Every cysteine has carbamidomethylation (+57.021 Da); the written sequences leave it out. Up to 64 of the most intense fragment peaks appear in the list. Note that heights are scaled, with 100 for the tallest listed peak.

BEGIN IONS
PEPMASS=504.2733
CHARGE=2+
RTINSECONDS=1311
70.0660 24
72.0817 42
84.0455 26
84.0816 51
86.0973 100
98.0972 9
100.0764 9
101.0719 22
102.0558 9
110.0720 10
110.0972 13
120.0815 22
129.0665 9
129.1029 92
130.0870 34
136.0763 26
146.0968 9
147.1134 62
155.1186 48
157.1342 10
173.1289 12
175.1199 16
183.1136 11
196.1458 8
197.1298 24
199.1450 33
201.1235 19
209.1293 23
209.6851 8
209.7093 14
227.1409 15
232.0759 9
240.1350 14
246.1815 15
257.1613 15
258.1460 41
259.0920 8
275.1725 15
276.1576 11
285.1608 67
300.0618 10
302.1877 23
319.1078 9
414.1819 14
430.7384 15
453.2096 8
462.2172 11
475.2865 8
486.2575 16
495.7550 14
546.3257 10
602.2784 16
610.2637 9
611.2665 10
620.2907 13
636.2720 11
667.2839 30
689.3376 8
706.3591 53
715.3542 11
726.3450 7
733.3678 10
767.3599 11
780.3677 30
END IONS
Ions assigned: imm Q-NH3 (84.05); imm K-NH3 (84.08); imm L/I (86.10); imm Q (101.07); imm F (120.08); y1-H2O (129.10); y1-NH3 (130.09); a1 (146.10); y1 (147.11); y2-H2O (257.16); y2-NH3 (258.15); y2 (275.17); b2-NH3 (285.16); b2 (302.19); int CAS (319.11); b3 (462.22); y4 (475.29); parent-NH3^2 (495.76); y5 (546.33); b5-H2O (602.28); b5 (620.29); y6-NH3 (689.34); y6 (706.36); b6-H2O (715.35); b6 (733.37)
Possible sequences:
* [Delta:H(2)C(2)]-FKCASLQK | 0.85
Matched intensity: 54%
Bond coverage: 6 of 7
Measured neutral mass: 1006.532 Da

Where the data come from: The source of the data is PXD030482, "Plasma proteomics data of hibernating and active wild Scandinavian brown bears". Species: Ursus arctos arctos. Experimental condition: material: blood plasma (EDTA); extract: 50K MWCO filter permeate. The proteins underwent trypsin digestion. Instrument = Q Exactive HF; fragmentation = HCD.